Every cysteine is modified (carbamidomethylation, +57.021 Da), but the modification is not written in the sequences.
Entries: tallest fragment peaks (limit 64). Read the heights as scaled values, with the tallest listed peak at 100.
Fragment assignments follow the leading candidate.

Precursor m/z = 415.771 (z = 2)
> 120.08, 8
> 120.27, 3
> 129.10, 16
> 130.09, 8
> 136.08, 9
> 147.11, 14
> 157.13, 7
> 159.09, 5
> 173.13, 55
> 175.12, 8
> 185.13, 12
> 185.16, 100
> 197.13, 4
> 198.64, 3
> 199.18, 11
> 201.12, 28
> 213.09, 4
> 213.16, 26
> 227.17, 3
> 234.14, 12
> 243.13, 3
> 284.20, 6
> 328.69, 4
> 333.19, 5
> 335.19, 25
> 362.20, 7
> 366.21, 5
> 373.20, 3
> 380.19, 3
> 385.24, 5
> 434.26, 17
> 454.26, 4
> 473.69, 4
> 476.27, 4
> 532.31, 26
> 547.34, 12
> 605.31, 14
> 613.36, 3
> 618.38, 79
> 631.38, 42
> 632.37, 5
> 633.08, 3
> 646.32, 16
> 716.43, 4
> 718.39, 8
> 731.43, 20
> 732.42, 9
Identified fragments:
y1-H2O	129.10
y1-NH3	130.09
y1	147.11
internal IA-CO	157.13
internal VT-CO	173.13
internal IA	185.13
a2	185.16
internal VT	201.12
b2	213.16
y2	234.14
b3	284.20
y3	335.19
internal AIVT	385.24
y4	434.26
y5	547.34
y6	618.38
Suggested sequence: VIAIVTSK
Est. probability: 99%
Modified residues: none; Formula: C38H71N9O11; Calculated mass: 829.5273 Da; Bond coverage: 6 of 7; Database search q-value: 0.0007; Species: Caenorhabditis elegans; Order not fixed by the main ion series: V1-I2

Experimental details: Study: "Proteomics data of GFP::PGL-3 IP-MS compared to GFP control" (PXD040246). The sample was taken from Caenorhabditis elegans. Experimental condition: material: embryos; treatment: heat stress (26 °C); extract: GFP-Trap immunoprecipitation. Protease used: trypsin. The peptide ions were fragmented by HCD; the mass spectrometer was Orbitrap Exploris 480.